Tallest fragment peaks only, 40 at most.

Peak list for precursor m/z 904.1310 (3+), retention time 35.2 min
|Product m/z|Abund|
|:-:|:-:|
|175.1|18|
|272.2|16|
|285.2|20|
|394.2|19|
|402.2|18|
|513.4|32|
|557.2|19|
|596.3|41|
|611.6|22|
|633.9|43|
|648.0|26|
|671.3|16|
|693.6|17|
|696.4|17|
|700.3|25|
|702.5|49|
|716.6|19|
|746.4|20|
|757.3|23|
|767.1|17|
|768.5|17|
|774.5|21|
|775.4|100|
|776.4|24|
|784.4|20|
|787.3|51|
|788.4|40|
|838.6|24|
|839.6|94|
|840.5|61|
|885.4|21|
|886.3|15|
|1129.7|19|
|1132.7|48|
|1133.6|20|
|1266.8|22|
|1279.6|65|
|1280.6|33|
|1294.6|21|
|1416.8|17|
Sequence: RDQQQKPLYHHFTTAINTENIR
Estimated probability: 90%
Also possible: none close
Modifications: none
Formula: C118H184N38O36
Calculated mass: 2709.3735 Da
Bonds covered: 8 of 21
Organism: Homo sapiens
Interpreted peaks:
175.1  y1+
402.2  y3+
746.4  y6+
1132.7  y10+
1279.6  y11+
1416.8  y12+
272.2  b2+
784.4  b6+
1294.6  b10+
648.0  b10++
716.6  b11++
768.5  y13-H2O++
1129.7  a9+
700.3  y12-NH3++ or y12-H2O++
1133.6  y10+ iso1
1280.6  y11+ iso1

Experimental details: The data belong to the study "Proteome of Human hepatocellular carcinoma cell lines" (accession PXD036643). Sample from Homo sapiens. Proteolysis was carried out with trypsin. Peptides were fragmented with HCD and the spectra were recorded on Q Exactive HF. The fragment scans are low resolution (about ±0.5 m/z).